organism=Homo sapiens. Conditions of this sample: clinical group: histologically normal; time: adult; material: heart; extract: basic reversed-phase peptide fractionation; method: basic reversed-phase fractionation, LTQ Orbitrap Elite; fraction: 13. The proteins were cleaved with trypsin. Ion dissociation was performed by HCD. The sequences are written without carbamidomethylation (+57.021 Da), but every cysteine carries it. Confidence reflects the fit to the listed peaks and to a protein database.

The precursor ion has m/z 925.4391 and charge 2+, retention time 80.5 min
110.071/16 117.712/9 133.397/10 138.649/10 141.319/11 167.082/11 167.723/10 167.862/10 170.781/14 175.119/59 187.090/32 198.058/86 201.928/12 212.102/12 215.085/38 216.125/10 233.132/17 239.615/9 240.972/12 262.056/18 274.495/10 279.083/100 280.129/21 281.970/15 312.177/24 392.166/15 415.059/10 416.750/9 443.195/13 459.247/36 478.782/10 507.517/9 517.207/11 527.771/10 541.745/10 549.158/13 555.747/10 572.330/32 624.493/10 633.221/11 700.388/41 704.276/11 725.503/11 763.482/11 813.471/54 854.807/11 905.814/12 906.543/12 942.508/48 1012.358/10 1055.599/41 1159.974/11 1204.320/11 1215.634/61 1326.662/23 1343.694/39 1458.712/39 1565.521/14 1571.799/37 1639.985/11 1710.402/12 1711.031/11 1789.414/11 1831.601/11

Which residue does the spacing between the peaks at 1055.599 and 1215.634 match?
Gap of 160.035 observed, consistent with residue mass 160.031 for cysteine (C) with carbamidomethylation.

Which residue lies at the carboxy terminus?
Arginine [R].

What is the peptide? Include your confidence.
MM[+15.9949]LDQCLELQLFHR [0.85]; alternatively M[+15.9949]MLDQCLELQLFHR [0.10]
The site of the modification is ambiguous.

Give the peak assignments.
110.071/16 [imm. H] 117.712/9 [unassigned] 133.397/10 [unassigned] 138.649/10 [unassigned] 141.319/11 [unassigned] 167.082/11 [unassigned] 167.723/10 [unassigned] 167.862/10 [unassigned] 170.781/14 [unassigned] 175.119/59 [y1] 187.090/32 [unassigned] 198.058/86 [unassigned] 201.928/12 [unassigned] 212.102/12 [unassigned] 215.085/38 [b2-CH4SO] 216.125/10 [unassigned] 233.132/17 [unassigned] 239.615/9 [unassigned] 240.972/12 [unassigned] 262.056/18 [unassigned] 274.495/10 [unassigned] 279.083/100 [b2] 280.129/21 [unassigned] 281.970/15 [unassigned] 312.177/24 [y2] 392.166/15 [b3] 415.059/10 [unassigned] 416.750/9 [unassigned] 443.195/13 [b4-CH4SO] 459.247/36 [y3] 478.782/10 [unassigned] 507.517/9 [unassigned] 517.207/11 [LDQC internal] 527.771/10 [unassigned] 541.745/10 [unassigned] 549.158/13 [unassigned] 555.747/10 [unassigned] 572.330/32 [y4] 624.493/10 [unassigned] 633.221/11 [unassigned] 700.388/41 [y5] 704.276/11 [unassigned] 725.503/11 [unassigned] 763.482/11 [unassigned] 813.471/54 [y6] 854.807/11 [unassigned] 905.814/12 [unassigned] 906.543/12 [unassigned] 942.508/48 [y7] 1012.358/10 [unassigned] 1055.599/41 [y8] 1159.974/11 [unassigned] 1204.320/11 [unassigned] 1215.634/61 [y9] 1326.662/23 [y10-NH3] 1343.694/39 [y10] 1458.712/39 [y11] 1565.521/14 [unassigned] 1571.799/37 [y12] 1639.985/11 [unassigned] 1710.402/12 [unassigned] 1711.031/11 [unassigned] 1789.414/11 [unassigned] 1831.601/11 [unassigned]

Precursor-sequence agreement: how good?
Computed m/z 925.4415, giving -2.6 ppm error.

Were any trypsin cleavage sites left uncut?
No missed cleavages.

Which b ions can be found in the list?
b2 and b3.